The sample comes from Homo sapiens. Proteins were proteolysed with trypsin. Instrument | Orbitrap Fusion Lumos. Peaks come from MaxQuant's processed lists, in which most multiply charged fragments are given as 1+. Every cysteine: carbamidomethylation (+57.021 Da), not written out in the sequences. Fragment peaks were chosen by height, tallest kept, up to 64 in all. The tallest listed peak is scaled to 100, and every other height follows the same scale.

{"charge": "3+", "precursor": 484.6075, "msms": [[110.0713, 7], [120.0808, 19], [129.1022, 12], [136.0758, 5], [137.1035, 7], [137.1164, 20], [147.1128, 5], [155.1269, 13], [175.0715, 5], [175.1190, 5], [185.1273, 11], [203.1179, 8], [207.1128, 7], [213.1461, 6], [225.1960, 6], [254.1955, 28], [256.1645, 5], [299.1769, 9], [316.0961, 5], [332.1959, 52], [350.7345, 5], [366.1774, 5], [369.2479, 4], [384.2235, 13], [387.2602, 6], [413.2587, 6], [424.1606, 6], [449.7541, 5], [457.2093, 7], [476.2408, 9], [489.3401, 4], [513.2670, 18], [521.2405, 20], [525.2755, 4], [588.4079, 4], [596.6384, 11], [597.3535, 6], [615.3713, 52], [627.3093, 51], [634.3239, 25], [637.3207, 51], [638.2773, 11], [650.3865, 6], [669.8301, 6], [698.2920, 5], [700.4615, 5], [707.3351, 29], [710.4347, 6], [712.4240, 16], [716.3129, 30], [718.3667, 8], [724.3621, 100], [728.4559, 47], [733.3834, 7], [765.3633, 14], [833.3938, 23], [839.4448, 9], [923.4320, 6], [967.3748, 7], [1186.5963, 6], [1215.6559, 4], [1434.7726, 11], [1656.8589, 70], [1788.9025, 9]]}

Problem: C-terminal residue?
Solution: It is arginine (R).

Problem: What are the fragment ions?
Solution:
110.0713,immonium H
185.1273,y1
256.1645,y2
366.1774,internal HID
369.2479,b3-H2O
384.2235,y3
387.2602,b3
413.2587,b7 2+
513.2670,y4
615.3713,b5
627.3093,y5
700.4615,a6
707.3351,y6-NH3
724.3621,y6
728.4559,b6

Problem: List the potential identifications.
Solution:
  K(+8.01)IHIDLPNEQAR(+10.01), firm